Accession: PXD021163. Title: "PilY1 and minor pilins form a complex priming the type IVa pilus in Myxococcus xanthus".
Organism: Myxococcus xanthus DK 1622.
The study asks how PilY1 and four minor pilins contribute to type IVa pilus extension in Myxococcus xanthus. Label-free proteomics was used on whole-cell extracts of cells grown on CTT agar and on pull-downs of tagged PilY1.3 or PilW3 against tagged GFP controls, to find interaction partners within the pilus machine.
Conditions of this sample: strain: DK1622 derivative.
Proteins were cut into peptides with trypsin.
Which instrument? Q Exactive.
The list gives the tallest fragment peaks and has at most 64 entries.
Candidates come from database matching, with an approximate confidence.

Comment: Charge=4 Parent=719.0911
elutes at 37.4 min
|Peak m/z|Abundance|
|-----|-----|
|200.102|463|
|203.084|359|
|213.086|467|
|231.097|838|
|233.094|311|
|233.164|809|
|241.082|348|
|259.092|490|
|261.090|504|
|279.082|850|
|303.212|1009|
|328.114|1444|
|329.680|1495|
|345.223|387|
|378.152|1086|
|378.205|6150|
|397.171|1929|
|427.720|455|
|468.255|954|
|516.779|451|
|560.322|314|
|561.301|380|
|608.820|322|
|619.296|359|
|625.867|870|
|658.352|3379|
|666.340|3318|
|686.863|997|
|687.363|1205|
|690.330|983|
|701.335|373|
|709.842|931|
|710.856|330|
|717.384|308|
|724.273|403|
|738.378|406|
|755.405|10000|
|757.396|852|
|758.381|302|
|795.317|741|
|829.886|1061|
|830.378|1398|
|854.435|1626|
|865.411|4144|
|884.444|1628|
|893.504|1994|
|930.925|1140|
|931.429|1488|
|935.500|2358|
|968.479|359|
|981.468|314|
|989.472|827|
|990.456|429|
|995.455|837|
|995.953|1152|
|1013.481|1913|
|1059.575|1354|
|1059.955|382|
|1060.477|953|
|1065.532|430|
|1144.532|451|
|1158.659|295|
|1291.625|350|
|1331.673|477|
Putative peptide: KHREELAAPPSDPDDAMEEPPSEVAR
Est. probability: 0.90
Mods: none | Elemental formula: C120H189N35O45S | Theoretical neutral mass: 2872.3298 Da | Bonds covered: 12 of 25 | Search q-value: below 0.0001 | Protein: RNA polymerase sigma-70 region 2 domain-containing protein (MXAN_1510, Q1DC61) | Measured neutral mass: 2872.335 Da | Order not fixed by the main ion series: K1-A8, P10-S11, P13-D15, S22-E23, V24-R26
Peaks accounted for: y_7 = 755.405, y_7^2 = 378.205, b_16^2 = 865.411, y_6 = 658.352, b_12^2 = 666.340, b_8 = 935.500, int PPSD = 397.171, y_9 = 1013.481, y_8 = 884.444, y_6^2 = 329.680, b_17^2 13C = 931.429, int DPD = 328.114, b_18^2 13C = 995.953, b_17^2 = 930.925, b_15^2 = 829.886, b_8^2 = 468.255, int EE-CO = 231.097, b_18^2 = 995.455, int ME = 261.090, int EE = 259.092, b_12 = 1331.673, int DP = 213.086, b_9^2 = 516.779, y_10 = 1144.532, y_7-NH3 = 738.378, y_3 = 345.223, b_19^2 = 1059.955, y_5 = 561.301, int AM = 203.084, int EE-H2O = 241.082, b_11^2 = 608.820, int ME-CO = 233.094